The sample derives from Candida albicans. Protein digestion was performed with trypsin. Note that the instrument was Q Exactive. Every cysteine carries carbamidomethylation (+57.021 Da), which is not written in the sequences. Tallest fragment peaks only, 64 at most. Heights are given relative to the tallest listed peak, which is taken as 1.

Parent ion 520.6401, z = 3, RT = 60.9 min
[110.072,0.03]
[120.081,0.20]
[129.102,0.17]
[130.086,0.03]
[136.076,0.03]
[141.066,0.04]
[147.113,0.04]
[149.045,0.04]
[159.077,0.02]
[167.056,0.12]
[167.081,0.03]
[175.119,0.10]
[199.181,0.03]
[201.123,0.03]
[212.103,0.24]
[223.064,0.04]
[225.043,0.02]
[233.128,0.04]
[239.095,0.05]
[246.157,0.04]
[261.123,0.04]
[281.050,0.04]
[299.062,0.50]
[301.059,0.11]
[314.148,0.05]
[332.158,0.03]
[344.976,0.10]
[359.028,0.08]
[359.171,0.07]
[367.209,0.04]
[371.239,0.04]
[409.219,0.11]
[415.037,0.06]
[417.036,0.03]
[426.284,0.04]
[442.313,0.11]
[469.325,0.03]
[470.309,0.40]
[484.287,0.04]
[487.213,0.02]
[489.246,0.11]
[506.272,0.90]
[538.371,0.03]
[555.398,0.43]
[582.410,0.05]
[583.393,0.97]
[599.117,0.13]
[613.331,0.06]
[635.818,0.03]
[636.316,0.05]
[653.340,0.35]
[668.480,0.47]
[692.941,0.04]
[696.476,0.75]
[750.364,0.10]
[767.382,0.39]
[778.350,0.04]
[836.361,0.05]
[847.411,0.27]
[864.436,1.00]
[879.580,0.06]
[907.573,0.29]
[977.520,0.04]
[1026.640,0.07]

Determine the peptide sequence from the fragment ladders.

A neutral mass of 1558.898 Da follows from the precursor at m/z 520.6401 with charge 3+.

Stepping through the y ions from the C-terminus, beginning from water plus a proton (19.018):
y1 175.119: +156.101 = R
y2 246.157: +71.038 = A
y3 409.219: +163.062 = Y
y4 506.272: +97.053 = P
y5 653.340: +147.068 = F
y6 767.382: +114.042 = N
y7 864.436: +97.054 = P
y8 977.520: +113.084 = L/I
Last y ion to MH+: 582.39 = residues not identified by this step

From the N-terminus, the b series, with one proton (1.007) as its origin:
b? 371.239: +370.232 = residues not identified by this step
b? 470.309: +99.070 = V
b? 583.393: +113.084 = L/I
b? 696.476: +113.083 = L/I
b? 907.573: +211.097 = possibly N + P

These steps get as far as [370.232]VLLPNFPYAR, leaving the gaps open. Any L could be I.

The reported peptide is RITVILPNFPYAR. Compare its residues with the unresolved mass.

- RIT: calculated 370.233, observed 370.232
Calculated mass 1558.898 Da; observed 1558.898 Da.

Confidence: high
Ions assigned: 120.081 is imm(F), 136.076 is imm(Y), 175.119 is y(1), 201.123 is int TV, 212.103 is int PN, 233.128 is int PY-CO, 246.157 is y(2), 261.123 is int PY, 332.158 is int PYA, 359.171 is int PNF, 371.239 is b(3), 409.219 is y(3), 442.313 is a(4), 470.309 is b(4), 489.246 is y(4)-NH3, 506.272 is y(4), 555.398 is a(5), 583.393 is b(5), 636.316 is y(5)-NH3, 653.340 is y(5), 668.480 is a(6), 696.476 is b(6), 750.364 is y(6)-NH3, 767.382 is y(6), 847.411 is y(7)-NH3, 864.436 is y(7), 879.580 is a(8), 907.573 is b(8), 977.520 is y(8)